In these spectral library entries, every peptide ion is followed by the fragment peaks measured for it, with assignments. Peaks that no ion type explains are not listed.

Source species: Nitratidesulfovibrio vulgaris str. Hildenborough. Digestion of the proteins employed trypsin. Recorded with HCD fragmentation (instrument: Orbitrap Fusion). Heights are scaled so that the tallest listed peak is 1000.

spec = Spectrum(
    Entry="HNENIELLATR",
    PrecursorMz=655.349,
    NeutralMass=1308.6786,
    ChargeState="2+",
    mz=np.array([110.072,175.120,235.084,252.110,573.374,646.835,702.415,929.550,1058.588,1172.623]),
    h=np.array([1000,104,101,472,102,335,140,159,513,715]),
    annotation=["H immonium","y1","b2-NH3","b2","y5","precursor-NH3²⁺","y6","y8","y9","y10"]
)
Probability: 0.99

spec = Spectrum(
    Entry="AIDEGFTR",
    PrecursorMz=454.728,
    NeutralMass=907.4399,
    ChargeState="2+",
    mz=np.array([102.055,120.081,157.134,175.120,185.129,217.083,245.078,259.141,276.168,302.099,463.234,480.258,609.300,724.330]),
    h=np.array([24,62,913,146,130,49,29,58,36,35,38,401,385,1000]),
    annotation=["E immonium","F immonium","a2","y1","b2","int(DE-CO)","int(DE)","y2-NH3","y2","int(DEG)","y4-NH3","y4","y5","y6"]
)
Probability: 0.99

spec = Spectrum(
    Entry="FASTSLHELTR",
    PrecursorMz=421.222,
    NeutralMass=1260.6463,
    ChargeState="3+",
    mz=np.array([110.072,120.081,161.093,171.077,175.120,189.088,191.119,219.114,259.143,267.109,276.169,328.181,338.183,384.724,389.252,428.239,478.763,518.296,655.355,768.438,855.469,956.514]),
    h=np.array([123,1000,32,37,129,21,176,18,17,22,19,202,20,23,82,34,19,196,307,84,141,26]),
    annotation=["H immonium","F immonium","int(ST-CO)","int(ST-H2O)","y1","int(ST)","a2","b2","y2-NH3","int(HE)","y2","y5²⁺","int(SLH)","y6²⁺","y3","y7²⁺","y8²⁺","y4","y5","y6","y7","y8"]
)
Probability: 0.99